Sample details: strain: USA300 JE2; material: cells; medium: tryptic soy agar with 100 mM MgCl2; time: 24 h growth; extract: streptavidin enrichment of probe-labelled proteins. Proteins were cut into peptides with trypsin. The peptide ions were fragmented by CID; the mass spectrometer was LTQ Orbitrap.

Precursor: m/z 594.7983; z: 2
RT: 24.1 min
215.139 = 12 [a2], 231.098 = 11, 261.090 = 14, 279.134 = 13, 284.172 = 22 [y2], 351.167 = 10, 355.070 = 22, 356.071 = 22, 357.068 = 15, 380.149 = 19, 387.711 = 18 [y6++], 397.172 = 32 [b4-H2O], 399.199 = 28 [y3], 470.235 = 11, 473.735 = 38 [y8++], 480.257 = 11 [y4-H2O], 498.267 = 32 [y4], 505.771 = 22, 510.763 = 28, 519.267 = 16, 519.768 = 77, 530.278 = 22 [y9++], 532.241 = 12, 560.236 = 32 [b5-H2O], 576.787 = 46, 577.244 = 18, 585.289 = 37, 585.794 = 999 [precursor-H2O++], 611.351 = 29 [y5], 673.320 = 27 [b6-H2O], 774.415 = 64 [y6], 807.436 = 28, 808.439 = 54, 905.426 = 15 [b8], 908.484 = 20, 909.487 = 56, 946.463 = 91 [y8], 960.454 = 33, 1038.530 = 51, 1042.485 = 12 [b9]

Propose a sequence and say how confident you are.
EIGDYLVDHK (firm, 99%)

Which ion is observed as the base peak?
m/z: 585.794 | Ion: precursor-H2O++ | Description: the whole peptide after loss of water

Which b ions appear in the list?
b8 and b9.

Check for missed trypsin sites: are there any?
None.